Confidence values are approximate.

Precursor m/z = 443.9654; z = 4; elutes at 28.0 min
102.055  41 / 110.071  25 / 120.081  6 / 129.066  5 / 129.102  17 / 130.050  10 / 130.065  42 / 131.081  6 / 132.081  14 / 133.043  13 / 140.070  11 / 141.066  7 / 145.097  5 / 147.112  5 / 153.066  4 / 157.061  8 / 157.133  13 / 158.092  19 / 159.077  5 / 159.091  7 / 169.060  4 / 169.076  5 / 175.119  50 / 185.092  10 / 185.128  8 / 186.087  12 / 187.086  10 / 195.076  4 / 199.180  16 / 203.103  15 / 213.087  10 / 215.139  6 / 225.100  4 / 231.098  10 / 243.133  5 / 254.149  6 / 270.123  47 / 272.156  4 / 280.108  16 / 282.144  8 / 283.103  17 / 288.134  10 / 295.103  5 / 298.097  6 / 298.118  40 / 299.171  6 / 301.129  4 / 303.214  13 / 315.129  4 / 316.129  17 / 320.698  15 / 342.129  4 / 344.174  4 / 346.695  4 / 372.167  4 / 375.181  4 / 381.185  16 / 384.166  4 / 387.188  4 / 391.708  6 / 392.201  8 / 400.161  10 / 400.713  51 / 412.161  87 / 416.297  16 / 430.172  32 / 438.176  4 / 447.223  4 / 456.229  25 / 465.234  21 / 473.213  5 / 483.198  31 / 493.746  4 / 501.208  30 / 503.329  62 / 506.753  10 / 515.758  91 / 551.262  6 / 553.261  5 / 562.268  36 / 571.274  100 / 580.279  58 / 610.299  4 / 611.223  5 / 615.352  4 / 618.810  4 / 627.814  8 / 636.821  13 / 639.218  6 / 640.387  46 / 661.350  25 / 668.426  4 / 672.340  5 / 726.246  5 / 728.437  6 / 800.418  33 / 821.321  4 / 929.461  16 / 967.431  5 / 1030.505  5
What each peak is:
175.119 → y1
303.214 → y2
416.297 → y3
503.329 → y4
640.387 → y5
320.698 → y5++
800.418 → y6
400.713 → y6++
929.461 → y7
465.234 → y7++
1030.505 → y8
515.758 → y8++
344.174 → y8+++
580.279 → y9++
387.188 → y9+++
636.821 → y10++
672.340 → y11++
316.129 → b2
430.172 → b3
501.208 → b4
158.092 → y1-NH3
391.708 → y6-H2O++
392.201 → y6-NH3++
456.229 → y7-H2O++
506.753 → y8-H2O++
571.274 → y9-H2O++
627.814 → y10-H2O++
298.118 → b2-H2O
412.161 → b3-H2O
483.198 → b4-H2O
102.055 → a1
288.134 → a2
473.213 → a4
157.133 → AL-CO internal
185.128 → AL internal
186.087 → NA internal
203.103 → ET-CO internal
213.087 → ET-H2O internal
215.139 → LE-CO internal
225.100 → HS internal
231.098 → ET internal
243.133 → LE internal
298.097 → C[+57.0215]H internal
299.171 → NAL internal
301.129 → WN internal
372.167 → WNA internal
110.071 → imm H
133.043 → imm C(cam)
159.091 → imm W
Call: EWNALETEC[+57.0215]HSLKR [99%]
Modified residues: carbamidomethylation on C9
Calculated monoisotopic mass: 1771.8312 Da
Precursor error: +0.7 ppm
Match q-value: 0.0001
Protein: Sarcolemmal membrane-associated protein (SLMAP, Q14BN4)
Species: Homo sapiens
Neutral mass: 1771.832 Da
Stretches of unproven order: E1-W2

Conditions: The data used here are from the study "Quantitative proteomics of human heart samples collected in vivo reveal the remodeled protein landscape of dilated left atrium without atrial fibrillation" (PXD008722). Sample source (organism): Homo sapiens. Experimental condition: material: right atrium biopsy; clinical group: mitral valve regurgitation; fraction: 4. The protein sample was treated with trypsin for digestion. Fragmentation: HCD; instrument: Q Exactive.